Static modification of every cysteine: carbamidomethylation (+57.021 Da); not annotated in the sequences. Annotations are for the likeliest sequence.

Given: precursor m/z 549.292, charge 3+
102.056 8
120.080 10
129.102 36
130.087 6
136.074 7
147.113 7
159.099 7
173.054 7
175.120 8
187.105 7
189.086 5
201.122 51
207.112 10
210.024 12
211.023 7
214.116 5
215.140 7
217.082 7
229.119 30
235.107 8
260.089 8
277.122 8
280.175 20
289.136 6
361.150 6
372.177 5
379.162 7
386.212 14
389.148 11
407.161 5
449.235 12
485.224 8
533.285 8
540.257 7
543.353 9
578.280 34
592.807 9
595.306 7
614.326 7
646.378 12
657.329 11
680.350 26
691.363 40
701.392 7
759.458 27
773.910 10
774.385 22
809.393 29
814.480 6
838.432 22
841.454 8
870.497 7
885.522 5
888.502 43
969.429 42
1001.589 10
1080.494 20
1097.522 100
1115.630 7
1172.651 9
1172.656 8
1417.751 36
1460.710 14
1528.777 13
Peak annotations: 147.113 is y1, 646.378 is y5, 759.458 is y6, 888.502 is y7, 1001.589 is y8, 1115.630 is y9, 1172.651 is y10, 1417.751 is y13, 229.119 is b2, 129.102 is y1-H2O, 130.087 is y1-NH3, 870.497 is y7-H2O, 1528.777 is y14-H2O, 201.122 is a2, 372.177 is EIE internal, 102.056 is Imm-E
ID: VESGTGNIEIEELKK [99%]
Modified residues: none
Molecular formula: C70H120N18O27
Calculated mass: 1644.8570 Da
Explained intensity: 32%
Cleavages seen: 8 of 14
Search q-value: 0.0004
Neutral mass: 1644.854 Da
Probable co-eluting peptide: KCEFFPNR, charge 2, m/z 549.26; its peaks: 175.120 is y1, 386.212 is y3, 533.285 is y4, 680.350 is y5, 809.393 is y6, 969.429 is y7

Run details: The sample is from Bacillus thuringiensis. The study tested the toxicity of Bacillus thuringiensis crystal proteins (Cry5, Cry21, App6, Xpp55) against the root-knot nematodes Meloidogyne javanica and M. incognita, in vitro and in planta with wild Bt strains. A single proteomic run was acquired, probably to identify the crystal proteins of a Bt strain. Proteins were subjected to digestion with trypsin. Tandem mass spectra were obtained on TripleTOF 6600.